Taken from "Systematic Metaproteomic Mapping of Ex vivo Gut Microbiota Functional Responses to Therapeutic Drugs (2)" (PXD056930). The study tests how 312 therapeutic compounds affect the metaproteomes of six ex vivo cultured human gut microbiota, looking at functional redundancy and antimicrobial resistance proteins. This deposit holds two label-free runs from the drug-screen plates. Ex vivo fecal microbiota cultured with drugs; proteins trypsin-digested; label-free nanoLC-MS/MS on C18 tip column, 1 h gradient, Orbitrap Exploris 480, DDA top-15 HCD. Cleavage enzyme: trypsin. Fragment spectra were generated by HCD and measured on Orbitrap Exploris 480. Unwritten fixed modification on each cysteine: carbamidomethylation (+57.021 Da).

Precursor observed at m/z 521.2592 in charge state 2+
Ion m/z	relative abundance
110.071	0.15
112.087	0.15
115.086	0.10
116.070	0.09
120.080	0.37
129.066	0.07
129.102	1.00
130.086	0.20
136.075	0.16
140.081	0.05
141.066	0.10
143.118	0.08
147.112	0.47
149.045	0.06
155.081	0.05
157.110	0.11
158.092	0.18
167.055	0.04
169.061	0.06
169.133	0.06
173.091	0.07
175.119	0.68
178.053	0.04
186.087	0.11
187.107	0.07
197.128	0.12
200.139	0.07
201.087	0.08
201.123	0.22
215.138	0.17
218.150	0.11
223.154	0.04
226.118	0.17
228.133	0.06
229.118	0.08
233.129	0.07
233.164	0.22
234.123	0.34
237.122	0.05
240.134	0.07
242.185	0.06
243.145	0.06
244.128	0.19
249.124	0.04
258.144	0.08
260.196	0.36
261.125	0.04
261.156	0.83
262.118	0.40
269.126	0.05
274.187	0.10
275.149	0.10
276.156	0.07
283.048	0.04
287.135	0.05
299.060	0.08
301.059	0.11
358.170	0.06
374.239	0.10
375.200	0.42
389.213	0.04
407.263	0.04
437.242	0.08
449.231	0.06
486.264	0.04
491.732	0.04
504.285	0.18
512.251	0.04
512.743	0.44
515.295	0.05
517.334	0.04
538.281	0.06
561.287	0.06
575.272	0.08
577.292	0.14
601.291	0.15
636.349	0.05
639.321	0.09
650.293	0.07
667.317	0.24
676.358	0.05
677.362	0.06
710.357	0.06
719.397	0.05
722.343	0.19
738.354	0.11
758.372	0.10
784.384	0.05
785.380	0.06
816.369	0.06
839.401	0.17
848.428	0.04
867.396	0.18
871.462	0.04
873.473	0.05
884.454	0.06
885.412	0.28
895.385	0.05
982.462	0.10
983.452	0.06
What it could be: {"RYFAEAER": "99%"}
Elemental formula: C46H68N14O14; Calculated mass: 1040.5039 Da; Bonds covered: 7 of 7; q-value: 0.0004; Measured neutral mass: 1040.504 Da; Order taken from the database: none
Peaks accounted for: y1 +R (175.119) | y3 +AE (375.200) | y5 +AE (575.272) | y6 +F (722.343) | y7 +Y (885.412) | b4 (538.281) | b5 +E (667.317) | b6 +A (738.354) | b7 +E (867.396) | y1-H2O (157.110) | y1-NH3 (158.092) | y2-NH3 (287.135) | y3-NH3 (358.170) | b3-H2O (449.231) | b4-NH3++ (261.125) | b5-NH3 (650.293) | a5 (639.321) | a6 (710.357) | a7 (839.401) | precursor-H2O++ (512.251) | precursor-NH3++ (512.743) | immonium R-NH3 (112.087) | immonium F (120.080) | immonium Y (136.075)